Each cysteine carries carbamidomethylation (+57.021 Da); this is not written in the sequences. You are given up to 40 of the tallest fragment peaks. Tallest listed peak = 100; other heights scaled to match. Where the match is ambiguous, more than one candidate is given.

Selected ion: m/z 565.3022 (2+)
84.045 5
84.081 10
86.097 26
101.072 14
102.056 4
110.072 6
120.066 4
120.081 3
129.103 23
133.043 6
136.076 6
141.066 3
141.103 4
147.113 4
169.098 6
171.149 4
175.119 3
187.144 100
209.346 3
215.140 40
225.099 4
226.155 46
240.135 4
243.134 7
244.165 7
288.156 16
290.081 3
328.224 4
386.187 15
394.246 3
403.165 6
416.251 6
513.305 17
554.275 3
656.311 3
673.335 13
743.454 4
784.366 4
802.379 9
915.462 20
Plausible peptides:
#1 TILECPKPAT (prob. 0.99)
Modifications: only the fixed ones; Error: +4.4 ppm; Explained intensity: 81%; Bonds covered: 7 of 9; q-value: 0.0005; Neutral mass: 1128.590 Da; Cleavage: one end was not made by the enzyme; Order not fixed by the main ion series: T1-I2, P8-A9
Matched peaks: 84.045 = imm E-H2O | 84.081 = imm K-NH3 | 86.097 = imm L/I | 102.056 = y1-H2O | 120.066 = y1 | 133.043 = imm C(cam) | 141.103 = PA-CO internal | 169.098 = PA internal | 187.144 = a2 | 215.140 = b2 | 226.155 = PK internal | 243.134 = LE internal | 288.156 = y3 | 290.081 = EC internal | 328.224 = b3 | 386.187 = CPK internal | 394.246 = PKPA internal | 403.165 = LEC internal | 416.251 = y4 | 513.305 = y5 | 656.311 = y6-NH3 | 673.335 = y6 | 784.366 = y7-H2O | 802.379 = y7 | 915.462 = y8

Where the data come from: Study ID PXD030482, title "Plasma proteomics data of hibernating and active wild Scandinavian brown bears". The sample originates from Ursus arctos arctos. The sample: material: blood plasma (EDTA); extract: 50K MWCO filter permeate. The digesting enzyme was trypsin. Data were collected with HCD fragmentation on Q Exactive HF.